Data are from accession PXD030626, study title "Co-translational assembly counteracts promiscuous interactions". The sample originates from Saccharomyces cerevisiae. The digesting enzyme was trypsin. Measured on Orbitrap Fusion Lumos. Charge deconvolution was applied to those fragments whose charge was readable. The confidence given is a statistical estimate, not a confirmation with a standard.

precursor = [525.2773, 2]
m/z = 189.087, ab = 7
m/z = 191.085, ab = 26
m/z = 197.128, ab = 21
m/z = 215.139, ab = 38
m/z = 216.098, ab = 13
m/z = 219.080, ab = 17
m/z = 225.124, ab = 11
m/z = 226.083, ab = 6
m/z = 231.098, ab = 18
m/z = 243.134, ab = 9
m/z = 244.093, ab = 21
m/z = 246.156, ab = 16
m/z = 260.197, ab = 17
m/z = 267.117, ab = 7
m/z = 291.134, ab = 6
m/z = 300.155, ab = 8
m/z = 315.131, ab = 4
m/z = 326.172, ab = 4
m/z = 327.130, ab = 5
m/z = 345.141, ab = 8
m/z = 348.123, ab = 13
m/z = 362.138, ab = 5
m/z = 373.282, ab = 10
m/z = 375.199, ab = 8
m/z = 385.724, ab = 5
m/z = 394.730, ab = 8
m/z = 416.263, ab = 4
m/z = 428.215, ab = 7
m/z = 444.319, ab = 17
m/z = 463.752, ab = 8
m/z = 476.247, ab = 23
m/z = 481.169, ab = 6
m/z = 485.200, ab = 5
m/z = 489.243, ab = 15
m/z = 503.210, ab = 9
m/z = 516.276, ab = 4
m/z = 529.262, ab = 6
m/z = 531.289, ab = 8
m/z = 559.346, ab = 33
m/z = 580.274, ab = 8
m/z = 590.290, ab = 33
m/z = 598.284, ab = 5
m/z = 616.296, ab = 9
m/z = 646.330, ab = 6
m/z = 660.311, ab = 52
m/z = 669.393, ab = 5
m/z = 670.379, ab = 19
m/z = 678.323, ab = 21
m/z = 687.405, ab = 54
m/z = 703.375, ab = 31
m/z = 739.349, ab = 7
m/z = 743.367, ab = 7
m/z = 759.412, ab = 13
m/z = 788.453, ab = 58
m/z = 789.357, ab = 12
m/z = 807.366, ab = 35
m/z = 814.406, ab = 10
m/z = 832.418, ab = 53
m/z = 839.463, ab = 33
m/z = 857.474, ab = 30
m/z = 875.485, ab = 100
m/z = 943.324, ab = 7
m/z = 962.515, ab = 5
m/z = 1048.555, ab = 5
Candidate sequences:
1. SSSTQDALIK - confident
Modifications: none
Formula: C43H76N12O18
Mass error: -0.0 ppm
Backbone bonds with an ion: 8 of 9
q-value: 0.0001
From protein: E3 ubiquitin-protein ligase BRE1 (BRE1, Q07457)
Taxon: Saccharomyces cerevisiae
Observed mass: 1048.540 Da
Order not shown by the fragments: I9-K10
What each peak is: 875.485 y8; 788.453 y7; 687.405 y6; 559.346 y5; 857.474 y8-18; 244.093 b3-18; 670.379 y6-17; 260.197 y2; 444.319 y4; 373.282 y3; 300.155 internal DAL; 345.141 b4-18; 394.730 y7^2; 428.215 internal QDAL; 385.724 y7-18^2; 962.515 y9; 669.393 y6-18; 516.276 p-18^2; 315.131 internal QDA